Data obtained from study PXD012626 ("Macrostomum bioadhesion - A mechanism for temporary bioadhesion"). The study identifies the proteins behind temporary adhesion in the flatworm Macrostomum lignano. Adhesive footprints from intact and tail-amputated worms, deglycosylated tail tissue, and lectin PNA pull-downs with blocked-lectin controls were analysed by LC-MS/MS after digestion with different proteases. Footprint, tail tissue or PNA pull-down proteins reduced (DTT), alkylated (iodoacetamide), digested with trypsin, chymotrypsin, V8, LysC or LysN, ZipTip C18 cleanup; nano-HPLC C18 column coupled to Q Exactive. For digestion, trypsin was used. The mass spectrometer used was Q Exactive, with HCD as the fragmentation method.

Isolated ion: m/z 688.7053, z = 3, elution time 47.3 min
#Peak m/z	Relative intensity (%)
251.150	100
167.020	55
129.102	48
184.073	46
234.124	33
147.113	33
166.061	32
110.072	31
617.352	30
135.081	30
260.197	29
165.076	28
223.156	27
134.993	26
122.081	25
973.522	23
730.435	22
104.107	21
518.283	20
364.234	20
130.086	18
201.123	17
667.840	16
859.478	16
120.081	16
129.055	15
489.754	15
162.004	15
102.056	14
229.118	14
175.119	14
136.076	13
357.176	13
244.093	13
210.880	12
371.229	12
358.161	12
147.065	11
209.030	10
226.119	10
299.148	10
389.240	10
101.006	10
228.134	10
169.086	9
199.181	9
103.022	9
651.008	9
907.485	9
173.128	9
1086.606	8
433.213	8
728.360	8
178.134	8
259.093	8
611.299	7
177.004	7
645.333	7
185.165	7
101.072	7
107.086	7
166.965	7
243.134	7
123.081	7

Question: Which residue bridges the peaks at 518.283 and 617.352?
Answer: The spacing comes out at 99.069. That corresponds to valine (V), residue mass 99.068.

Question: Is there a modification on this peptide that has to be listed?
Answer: No reportable modification.

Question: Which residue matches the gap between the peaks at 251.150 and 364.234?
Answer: A difference of 113.084 is observed; it matches leucine or isoleucine (L/I), residue mass 113.084.

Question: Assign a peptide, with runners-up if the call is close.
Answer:
- LHLNKEQDLNEIVEELK (confidence 99%)

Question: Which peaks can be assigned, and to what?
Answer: 251.15 is b2, 129.10 is y1-H2O, 147.11 is y1, 110.07 is immonium H, 617.35 is y5, 260.20 is y2, 223.16 is a2, 973.52 is y8, 730.44 is y6, 518.28 is y4, 364.23 is b3, 130.09 is y1-NH3, 667.84 is b11++, 859.48 is y7, 489.75 is b8++, 102.06 is immonium E, 357.18 is QDL internal, 371.23 is y3-H2O, 358.16 is VEE internal, 389.24 is y3, 651.01 is y16+++, 907.49 is y15++, 1086.61 is y9, 101.07 is immonium Q